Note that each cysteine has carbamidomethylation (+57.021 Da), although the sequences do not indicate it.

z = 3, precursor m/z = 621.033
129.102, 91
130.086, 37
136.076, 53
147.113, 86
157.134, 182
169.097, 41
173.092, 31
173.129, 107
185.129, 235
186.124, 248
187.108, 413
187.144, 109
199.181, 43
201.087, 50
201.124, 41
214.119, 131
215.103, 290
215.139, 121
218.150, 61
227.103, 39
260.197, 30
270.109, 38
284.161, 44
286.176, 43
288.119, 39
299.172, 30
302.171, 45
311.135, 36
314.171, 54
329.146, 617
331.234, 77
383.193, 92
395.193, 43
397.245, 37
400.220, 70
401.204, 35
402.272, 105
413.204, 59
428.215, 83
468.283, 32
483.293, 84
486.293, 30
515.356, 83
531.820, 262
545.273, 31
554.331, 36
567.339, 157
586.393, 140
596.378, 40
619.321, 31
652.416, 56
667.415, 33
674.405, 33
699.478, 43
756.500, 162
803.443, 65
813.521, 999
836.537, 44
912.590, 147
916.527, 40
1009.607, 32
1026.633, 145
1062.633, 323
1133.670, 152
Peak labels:
129.10: y1-H2O
130.09: y1-NH3
147.11: y1
157.13: a2
185.13: b2
260.20: y2
270.11: AES-H2O internal
284.16: SIT-H2O internal
286.18: a3
288.12: AES internal
302.17: SIT internal
314.17: b3
331.23: y3
383.19: b4-H2O
401.20: b4
483.29: y9(2+)
515.36: y5
531.82: y10(2+)
567.34: y11(2+)
619.32: PEALHA internal
652.42: y6
674.41: y13(2+)
836.54: y8
1062.63: y10
1133.67: y11
Top candidate: IAESITIAPEALHALALK (prob. 0.98)
Modified residues: none
Chemical formula: C85H145N21O25
Calculated mass: 1860.0720 Da
Matched intensity: 33%
Backbone bonds with an ion: 13 of 17
Protein match: DUF748 domain-containing protein (SMUL_0243, A0AA86AIY0)
Location: 897-914
Protein's organism: Sulfurospirillum multivorans
Observed mass: 1860.077 Da

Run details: Species in the dataset: Sulfurospirillum multivorans and Sulfurospirillum cavolei NBRC 109482. The protease here was trypsin. The instrument was Orbitrap Fusion, and the fragmentation method was HCD.